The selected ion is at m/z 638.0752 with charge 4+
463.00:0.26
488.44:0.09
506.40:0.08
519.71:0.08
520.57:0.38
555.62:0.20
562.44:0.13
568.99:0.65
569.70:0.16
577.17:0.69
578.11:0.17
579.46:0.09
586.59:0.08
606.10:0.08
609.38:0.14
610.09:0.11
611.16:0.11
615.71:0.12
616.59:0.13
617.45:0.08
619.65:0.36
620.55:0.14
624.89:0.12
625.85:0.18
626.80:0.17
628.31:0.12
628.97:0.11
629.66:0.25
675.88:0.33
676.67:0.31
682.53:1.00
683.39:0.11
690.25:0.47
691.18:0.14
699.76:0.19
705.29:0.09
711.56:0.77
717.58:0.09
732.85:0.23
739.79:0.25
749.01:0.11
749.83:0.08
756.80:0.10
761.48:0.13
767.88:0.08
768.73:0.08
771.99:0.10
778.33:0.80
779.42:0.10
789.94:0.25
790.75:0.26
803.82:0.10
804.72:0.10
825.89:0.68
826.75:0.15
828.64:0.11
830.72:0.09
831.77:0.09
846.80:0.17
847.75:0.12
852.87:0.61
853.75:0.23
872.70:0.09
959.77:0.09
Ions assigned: 577.17 -> y(4); 761.48 -> y(6); 690.25 -> y(11)^2; 852.87 -> y(14)^2; 568.99 -> y(14)^3; 506.40 -> b(5); 578.11 -> y(4) isotope
Candidates, best first:
* AFSLSPNEPEVLLLDYPSHQHR (99%)
Modified residues: none; Chemical formula: C115H173N31O35; Calculated monoisotopic mass: 2548.2710 Da; Precursor error: +0.3 ppm; Intensity explained: 20%; Backbone bonds with an ion: 5 of 21; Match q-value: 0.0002; Protein match: Acyl-coenzyme A oxidase (SELMODRAFT_187751, D8TES8); Protein's organism: Selaginella moellendorffii; Measured neutral mass: 2548.272 Da

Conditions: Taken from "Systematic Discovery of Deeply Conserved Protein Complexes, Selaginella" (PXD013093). The sample analysed here came from Selaginella moellendorffii. Conditions of this sample: run type: fraction series; material: green tissue; extract: native protein extract, size exclusion chromatography; fraction: SEC fraction 23. Digested with trypsin. The data come from Orbitrap Fusion Lumos. The fragment scans are low resolution (about ±0.5 m/z).